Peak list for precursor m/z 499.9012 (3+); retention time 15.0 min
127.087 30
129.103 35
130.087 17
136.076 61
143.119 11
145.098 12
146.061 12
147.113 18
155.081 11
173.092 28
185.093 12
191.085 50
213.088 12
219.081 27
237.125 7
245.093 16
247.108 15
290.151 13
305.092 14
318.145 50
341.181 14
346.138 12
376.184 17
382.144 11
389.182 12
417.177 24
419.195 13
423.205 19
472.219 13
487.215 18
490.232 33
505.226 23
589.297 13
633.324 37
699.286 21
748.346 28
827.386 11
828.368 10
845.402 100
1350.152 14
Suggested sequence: M[Oxidation]AYTAVPDKENDK
Probability correct: 0.99
PTMs: oxidation on M1
Chemical formula: C63H100N16O24S
Mass error: +0.0 ppm
Matched intensity: 76%
Bond coverage: 8 of 12
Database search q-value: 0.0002
Source protein: phenylalanine--tRNA ligase (SMACR_05125, A0A8S8ZUV8)
Residues: 326-338
Protein's organism: Sordaria macrospora
Observed mass: 1496.682 Da
Order taken from the database: M1-A2, T4-V6, N11-D12
Peaks accounted for: 845.402 y7, 136.076 Imm-Y, 191.085 a2, 318.145 b3-CH4SO, 633.324 y5, 129.103 y1-H2O, 490.232 b5-CH4SO, 173.092 internal-TA, 748.346 y6, 219.081 b2, 505.226 y4, 423.205 y7++, 147.113 y1, 487.215 y4-H2O, 130.087 y1-NH3, 376.184 y3, 341.181 internal-PDK, 419.195 b4-CH4SO, 589.297 b6-CH4SO, 185.093 internal-PD-CO, 213.088 internal-PD, 145.098 internal-TA-CO, 382.144 b3, 827.386 y7-H2O, 155.081 b2-CH4SO, 828.368 y7-NH3

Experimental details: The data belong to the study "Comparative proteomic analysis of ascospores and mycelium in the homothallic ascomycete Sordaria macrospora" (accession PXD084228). Organism: Sordaria macrospora. Experimental condition: genotype: wild type; medium: SWG medium. Protease for the digest: trypsin. Fragmentation was carried out by HCD, with Q Exactive HF as the instrument.